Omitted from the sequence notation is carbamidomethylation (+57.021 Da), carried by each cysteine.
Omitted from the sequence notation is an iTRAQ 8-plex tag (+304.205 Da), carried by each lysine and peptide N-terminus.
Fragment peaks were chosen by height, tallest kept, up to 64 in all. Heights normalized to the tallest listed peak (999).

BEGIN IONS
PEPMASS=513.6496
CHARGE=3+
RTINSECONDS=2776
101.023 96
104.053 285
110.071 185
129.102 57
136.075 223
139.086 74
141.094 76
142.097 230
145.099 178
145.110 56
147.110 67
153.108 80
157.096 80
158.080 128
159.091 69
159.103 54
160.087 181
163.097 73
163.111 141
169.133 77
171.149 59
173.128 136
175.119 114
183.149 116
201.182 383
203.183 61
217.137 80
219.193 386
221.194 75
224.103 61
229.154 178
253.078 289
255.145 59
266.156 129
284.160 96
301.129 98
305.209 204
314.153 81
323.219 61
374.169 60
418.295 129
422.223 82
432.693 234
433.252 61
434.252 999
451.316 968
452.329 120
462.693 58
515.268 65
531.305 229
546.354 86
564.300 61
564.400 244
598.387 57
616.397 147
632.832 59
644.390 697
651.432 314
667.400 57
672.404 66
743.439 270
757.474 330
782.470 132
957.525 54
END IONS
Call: EPILMSLK
Confidence in the match: very strong
Mass error: -6.1 ppm | Share of listed intensity explained: 43% | Cleavages seen: 7 of 7 | Precursor neutral mass: 1537.927 Da
Matched peaks: 104.053 immonium M, 305.209 cleaved tag, 434.252 b1, 451.316 y1, 531.305 b2, 564.400 y2, 616.397 a3, 644.390 b3, 651.432 y3, 757.474 b4, 782.470 y4, 957.525 b6-18

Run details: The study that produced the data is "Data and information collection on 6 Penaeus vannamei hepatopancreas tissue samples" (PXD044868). Sampled organism(s): Penaeus vannamei. Recorded for this sample: material: hepatopancreas; treatment: white spot syndrome virus infection; time: 12 h post infection. The enzyme used for digestion was trypsin. Mass spectrometer used: Q Exactive HF.